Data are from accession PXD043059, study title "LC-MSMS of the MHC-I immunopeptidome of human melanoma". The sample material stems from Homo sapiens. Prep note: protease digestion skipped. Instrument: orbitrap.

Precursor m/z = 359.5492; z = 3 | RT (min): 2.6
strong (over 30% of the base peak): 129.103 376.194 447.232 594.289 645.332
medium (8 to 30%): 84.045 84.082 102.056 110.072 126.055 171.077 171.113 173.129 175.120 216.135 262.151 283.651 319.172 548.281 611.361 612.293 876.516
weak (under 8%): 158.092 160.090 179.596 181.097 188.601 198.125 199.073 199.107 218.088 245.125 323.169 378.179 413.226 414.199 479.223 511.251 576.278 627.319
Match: TVHKVVHTR (90%)
PTMs: none
Precursor error: +0.7 ppm
Protein match: Zinc finger protein 616 (ZNF616, Q08AN1)
Observed mass: 1075.626 Da
Annotated peaks: 175.120: y1, 413.226: y3, 611.361: y5, 876.516: y7, 158.092: y1-NH3, 173.129: a2, 84.082: immonium K-NH3, 110.072: immonium H
Further peaks fit a co-eluting peptide: ESSKPTAGGSR/3 at m/z 359.52, with 262.151: y2, 319.172: y3, 376.194: y4, 447.232: y5, 548.281: y6, 645.332: y7